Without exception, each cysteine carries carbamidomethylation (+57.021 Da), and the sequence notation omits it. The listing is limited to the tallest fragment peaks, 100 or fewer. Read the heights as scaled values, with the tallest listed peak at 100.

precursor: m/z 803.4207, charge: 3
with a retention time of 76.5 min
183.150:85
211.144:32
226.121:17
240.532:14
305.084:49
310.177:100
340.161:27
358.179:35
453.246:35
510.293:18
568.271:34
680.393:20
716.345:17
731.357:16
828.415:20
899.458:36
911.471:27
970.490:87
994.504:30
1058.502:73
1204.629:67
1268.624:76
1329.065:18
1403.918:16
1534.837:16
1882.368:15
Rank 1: FPQNIDLAAVAPIM(+15.99)CAGLTVYK
Reliability: fairly confident
Theoretical neutral mass: 2407.2280 Da | Precursor mass error: +5.1 ppm | Explained intensity: 82% | Bond coverage: 9 of 21 | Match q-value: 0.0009 | From protein: alcohol dehydrogenase (SMACR_05994, A0A8S8ZUQ5) | Location: 143-164 | Protein's organism: Sordaria macrospora | Measured neutral mass: 2407.240 Da | Stretches of unproven order: F1-L7, V10-A11, P12-I13, C15-A16, G17-L18, T19-V20, Y21-K22
Annotation:
310.18,y_2
510.29,y_4
680.39,y_6
911.47,y_8
1058.50,y_9
1268.62,y_11
828.42,b_7
899.46,b_8
970.49,b_9
994.50,y_9-CH4SO
1204.63,y_11-CH4SO
183.15,internal-PI-CO
211.14,internal-PI
340.16,internal-PQN
358.18,internal-PIM(+15.99)
453.25,internal-PQNI
568.27,internal-PQNID

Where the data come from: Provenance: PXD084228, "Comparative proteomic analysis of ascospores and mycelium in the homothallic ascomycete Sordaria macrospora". Organism of origin: Sordaria macrospora. Sample details: genotype: wild type; medium: SWG medium. The protease here was trypsin. Tandem mass spectra were obtained on Q Exactive HF by means of HCD fragmentation.